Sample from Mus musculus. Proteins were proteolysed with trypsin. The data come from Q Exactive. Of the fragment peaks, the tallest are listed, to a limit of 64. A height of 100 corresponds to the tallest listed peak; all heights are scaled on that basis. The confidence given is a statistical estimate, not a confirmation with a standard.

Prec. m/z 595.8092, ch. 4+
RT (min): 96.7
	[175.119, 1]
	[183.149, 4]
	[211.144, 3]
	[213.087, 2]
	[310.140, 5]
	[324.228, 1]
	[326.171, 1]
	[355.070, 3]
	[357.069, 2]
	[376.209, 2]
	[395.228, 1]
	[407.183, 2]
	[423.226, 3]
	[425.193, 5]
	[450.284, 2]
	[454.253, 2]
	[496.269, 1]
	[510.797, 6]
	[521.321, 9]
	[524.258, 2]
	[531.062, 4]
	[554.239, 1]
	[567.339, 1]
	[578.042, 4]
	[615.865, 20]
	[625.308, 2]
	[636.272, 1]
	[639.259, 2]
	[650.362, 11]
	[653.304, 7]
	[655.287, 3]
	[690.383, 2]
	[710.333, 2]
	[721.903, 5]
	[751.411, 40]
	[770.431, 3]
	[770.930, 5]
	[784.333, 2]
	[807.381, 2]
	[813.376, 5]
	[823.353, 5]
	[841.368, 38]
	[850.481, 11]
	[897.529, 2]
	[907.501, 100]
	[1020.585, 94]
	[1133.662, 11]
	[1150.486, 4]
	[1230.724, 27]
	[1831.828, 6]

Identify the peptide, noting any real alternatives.
WTHVEMGPPDPILGVTEAFKR [secure, 99%]

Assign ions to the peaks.
175.12 = y1 | 183.15 = int. PI-CO | 211.14 = int. PI | 213.09 = int. PD | 310.14 = int. PPD | 324.23 = int. PIL | 326.17 = int. DPI | 376.21 = y6^2 | 407.18 = b3-H2O | 423.23 = int. PDPI | 425.19 = b3 | 450.28 = y3 | 454.25 = y8^2 | 496.27 = a4 | 510.80 = y9^2 | 521.32 = y4 | 524.26 = b4 | 567.34 = y10^2 | 615.87 = y11^2 | 625.31 = a5 | 650.36 = y5 | 653.30 = b5 | 721.90 = y13^2 | 751.41 = y6 | 770.43 = y14^2 | 813.38 = a7 | 823.35 = b7-H2O | 841.37 = b7 | 850.48 = y7 | 907.50 = y8 | 1020.59 = y9 | 1133.66 = y10 | 1230.72 = y11

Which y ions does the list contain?
y1, y3, y4, y5, y6, y7, y8, y9, y10, y11, y13 and y14.

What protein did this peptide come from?
Aspartate aminotransferase, mitochondrial (Got2, P05202), residues 33 to 53.

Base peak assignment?
m/z 907.501 represents y8, namely the last 8 residues (GVTEAFKR), charge 1+.

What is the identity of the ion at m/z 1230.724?
Ion: y11. m/z: 1230.724. Corresponds to the last 11 residues (PILGVTEAFKR), charge 1+.